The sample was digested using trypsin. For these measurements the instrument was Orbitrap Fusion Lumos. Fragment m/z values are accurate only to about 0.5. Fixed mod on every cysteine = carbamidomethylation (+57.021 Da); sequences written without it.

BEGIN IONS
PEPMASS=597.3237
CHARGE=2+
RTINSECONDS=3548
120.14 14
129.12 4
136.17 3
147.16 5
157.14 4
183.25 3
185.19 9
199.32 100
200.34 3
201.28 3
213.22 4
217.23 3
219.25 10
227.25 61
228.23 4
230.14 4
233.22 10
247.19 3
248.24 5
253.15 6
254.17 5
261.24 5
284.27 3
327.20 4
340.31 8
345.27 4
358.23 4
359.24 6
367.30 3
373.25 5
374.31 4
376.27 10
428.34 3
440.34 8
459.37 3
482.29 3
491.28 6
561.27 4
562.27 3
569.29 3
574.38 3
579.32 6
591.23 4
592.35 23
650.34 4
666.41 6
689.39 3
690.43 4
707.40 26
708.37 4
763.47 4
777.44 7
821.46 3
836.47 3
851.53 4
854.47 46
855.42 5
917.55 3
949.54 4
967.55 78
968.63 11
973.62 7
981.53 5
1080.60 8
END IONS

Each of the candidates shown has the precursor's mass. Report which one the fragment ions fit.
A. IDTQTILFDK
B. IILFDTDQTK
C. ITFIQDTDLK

Best fit: B

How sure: 0.99
Annotation:
| m/z | ion |
|---|---|
| 120.14 | F immonium |
| 129.12 | y(1)-18 |
| 147.16 | y(1) |
| 199.32 | a(2) |
| 227.25 | b(2) |
| 230.14 | y(2)-18 |
| 248.24 | y(2) |
| 340.31 | b(3) |
| 358.23 | y(3)-18 |
| 359.24 | y(3)-17 |
| 376.27 | y(3) |
| 459.37 | a(4) |
| 491.28 | y(4) |
| 592.35 | y(5) |
| 689.39 | y(6)-18 |
| 690.43 | y(6)-17 |
| 707.40 | y(6) |
| 708.37 | y(6) iso1 |
| 836.47 | y(7)-18 |
| 854.47 | y(7) |
| 855.42 | y(7) iso1 |
| 949.54 | y(8)-18 |
| 967.55 | y(8) |
| 968.63 | y(8) iso1 |
| 1080.60 | y(9) |